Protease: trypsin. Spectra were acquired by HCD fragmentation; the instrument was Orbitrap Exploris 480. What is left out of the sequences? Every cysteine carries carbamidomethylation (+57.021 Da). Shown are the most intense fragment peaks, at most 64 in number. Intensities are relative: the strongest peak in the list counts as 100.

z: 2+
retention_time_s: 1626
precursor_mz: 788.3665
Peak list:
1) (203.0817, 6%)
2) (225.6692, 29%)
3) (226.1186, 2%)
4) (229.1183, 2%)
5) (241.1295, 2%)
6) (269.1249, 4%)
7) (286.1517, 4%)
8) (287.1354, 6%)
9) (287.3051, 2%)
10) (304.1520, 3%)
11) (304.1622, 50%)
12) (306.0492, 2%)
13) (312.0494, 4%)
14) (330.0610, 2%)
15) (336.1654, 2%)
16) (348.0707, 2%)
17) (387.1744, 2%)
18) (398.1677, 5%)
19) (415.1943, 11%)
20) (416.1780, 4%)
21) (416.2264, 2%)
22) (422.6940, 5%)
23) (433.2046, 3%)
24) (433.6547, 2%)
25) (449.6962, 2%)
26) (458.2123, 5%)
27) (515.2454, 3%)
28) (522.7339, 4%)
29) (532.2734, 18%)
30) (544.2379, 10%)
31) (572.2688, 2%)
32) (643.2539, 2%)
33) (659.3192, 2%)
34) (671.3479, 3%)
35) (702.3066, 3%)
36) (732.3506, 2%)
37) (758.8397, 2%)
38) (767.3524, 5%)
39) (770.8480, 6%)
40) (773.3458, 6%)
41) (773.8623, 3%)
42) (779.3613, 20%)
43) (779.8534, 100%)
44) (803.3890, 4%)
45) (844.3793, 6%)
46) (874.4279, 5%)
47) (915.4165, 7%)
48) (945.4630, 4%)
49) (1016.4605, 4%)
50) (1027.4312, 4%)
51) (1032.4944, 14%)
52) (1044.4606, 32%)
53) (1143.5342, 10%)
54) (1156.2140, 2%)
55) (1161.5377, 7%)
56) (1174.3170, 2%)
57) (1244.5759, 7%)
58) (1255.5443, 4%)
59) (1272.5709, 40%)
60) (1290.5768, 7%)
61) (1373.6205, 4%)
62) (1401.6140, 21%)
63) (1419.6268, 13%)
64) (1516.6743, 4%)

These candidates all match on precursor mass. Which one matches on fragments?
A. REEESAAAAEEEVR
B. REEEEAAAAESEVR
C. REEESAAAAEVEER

C

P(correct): 99%
Peak identities: {"229.1183": "internal EV", "269.1249": "b2-NH3", "286.1517": "b2", "287.1354": "y2-NH3", "304.1622": "y2", "387.1744": "b7^2", "398.1677": "b3-NH3", "415.1943": "b3", "416.1780": "y3-NH3", "422.6940": "b8^2", "433.2046": "y3", "449.6962": "b9-NH3^2", "458.2123": "b9^2", "515.2454": "y4-NH3", "522.7339": "b10^2", "532.2734": "y4", "544.2379": "b4", "572.2688": "b11^2", "702.3066": "b6", "732.3506": "y6", "773.3458": "b7", "779.3613": "prec-H2O^2", "779.8534": "prec-NH3^2", "803.3890": "y7", "844.3793": "b8", "874.4279": "y8", "915.4165": "b9", "945.4630": "y9", "1016.4605": "a10", "1027.4312": "b10-NH3", "1032.4944": "y10", "1044.4606": "b10", "1143.5342": "b11", "1161.5377": "y11", "1244.5759": "a12", "1255.5443": "b12-NH3", "1272.5709": "b12", "1290.5768": "y12", "1373.6205": "a13", "1401.6140": "b13", "1419.6268": "y13"}